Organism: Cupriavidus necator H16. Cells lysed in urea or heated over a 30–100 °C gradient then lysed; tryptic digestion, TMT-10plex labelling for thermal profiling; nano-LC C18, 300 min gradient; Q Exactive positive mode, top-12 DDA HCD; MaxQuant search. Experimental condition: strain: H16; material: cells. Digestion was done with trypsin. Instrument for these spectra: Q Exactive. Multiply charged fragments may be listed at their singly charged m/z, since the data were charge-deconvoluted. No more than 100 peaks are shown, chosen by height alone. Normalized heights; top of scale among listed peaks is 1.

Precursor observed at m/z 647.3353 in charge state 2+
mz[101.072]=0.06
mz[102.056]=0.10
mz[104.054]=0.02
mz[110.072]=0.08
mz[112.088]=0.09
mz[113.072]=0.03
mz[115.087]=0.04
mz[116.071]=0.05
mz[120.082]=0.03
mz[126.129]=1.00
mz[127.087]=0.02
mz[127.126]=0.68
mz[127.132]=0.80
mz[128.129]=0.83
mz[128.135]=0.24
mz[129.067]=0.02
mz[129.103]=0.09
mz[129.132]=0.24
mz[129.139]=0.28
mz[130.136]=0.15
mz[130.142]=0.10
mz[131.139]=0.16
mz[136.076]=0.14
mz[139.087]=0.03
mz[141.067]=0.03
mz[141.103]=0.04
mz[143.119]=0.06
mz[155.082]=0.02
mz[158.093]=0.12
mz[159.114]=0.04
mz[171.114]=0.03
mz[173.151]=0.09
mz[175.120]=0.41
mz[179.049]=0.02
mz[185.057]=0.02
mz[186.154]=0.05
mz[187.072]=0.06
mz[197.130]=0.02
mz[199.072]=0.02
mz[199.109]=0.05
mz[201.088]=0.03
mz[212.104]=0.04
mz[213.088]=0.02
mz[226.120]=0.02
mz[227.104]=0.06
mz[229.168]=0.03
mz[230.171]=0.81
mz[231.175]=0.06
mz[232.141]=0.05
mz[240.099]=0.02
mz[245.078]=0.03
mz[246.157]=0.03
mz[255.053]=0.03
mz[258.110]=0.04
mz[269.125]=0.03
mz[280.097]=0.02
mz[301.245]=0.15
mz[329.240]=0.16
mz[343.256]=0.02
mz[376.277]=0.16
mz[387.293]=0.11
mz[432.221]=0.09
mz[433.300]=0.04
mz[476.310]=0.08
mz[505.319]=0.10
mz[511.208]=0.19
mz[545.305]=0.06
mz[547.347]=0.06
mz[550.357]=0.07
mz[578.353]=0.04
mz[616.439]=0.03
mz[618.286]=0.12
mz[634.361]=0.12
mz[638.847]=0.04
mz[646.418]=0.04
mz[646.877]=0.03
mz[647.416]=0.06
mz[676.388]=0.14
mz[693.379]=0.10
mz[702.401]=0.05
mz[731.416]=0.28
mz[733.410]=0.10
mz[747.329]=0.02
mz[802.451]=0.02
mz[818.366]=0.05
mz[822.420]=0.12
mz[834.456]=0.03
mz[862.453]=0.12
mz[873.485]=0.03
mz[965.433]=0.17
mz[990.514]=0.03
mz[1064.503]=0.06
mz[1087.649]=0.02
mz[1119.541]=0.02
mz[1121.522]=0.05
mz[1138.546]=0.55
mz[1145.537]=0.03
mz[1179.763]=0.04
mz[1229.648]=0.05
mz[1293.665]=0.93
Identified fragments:
* 175.120 = y1+ +R
* 432.221 = y3+ +QE
* 618.286 = y5+ +GE
* 747.329 = y6+ +E
* 818.366 = y7+ +A
* 965.433 = y8+ +F
* 329.240 = b1+ +[TMT6plex]-V
* 476.310 = b2+ +F
* 547.347 = b3+ +A
* 676.388 = b4+ +E
* 733.410 = b5+ +G
* 862.453 = b6+ +E
* 990.514 = b7+ +Q
* 158.093 = y1-NH3+
* 301.245 = a1+
* 834.456 = a6+
* 1293.665 = prec+
* 240.099 = int AEG-H2O
* 258.110 = int AEG
* 101.072 = immonium Q
* 102.056 = immonium E
* 112.088 = immonium R-NH3
* 120.082 = immonium F
* 230.171 = whole tag
* 126.129 = reporter ion
* 127.126 = reporter ion
* 127.132 = reporter ion
* 128.129 = reporter ion
* 128.135 = reporter ion
* 129.132 = reporter ion
* 129.139 = reporter ion
* 130.136 = reporter ion
* 130.142 = reporter ion
* 131.139 = reporter ion
* 231.175 = whole tag isotope
Best candidate: [TMT6plex]-VFAEGEQER - 99%
Molecular formula: C53[13C]4H89N14[15N]O19 | Theoretical neutral mass: 1292.6564 Da | Mass error: -0.2 ppm | Bonds covered: 8 of 8 | Order taken from the database: none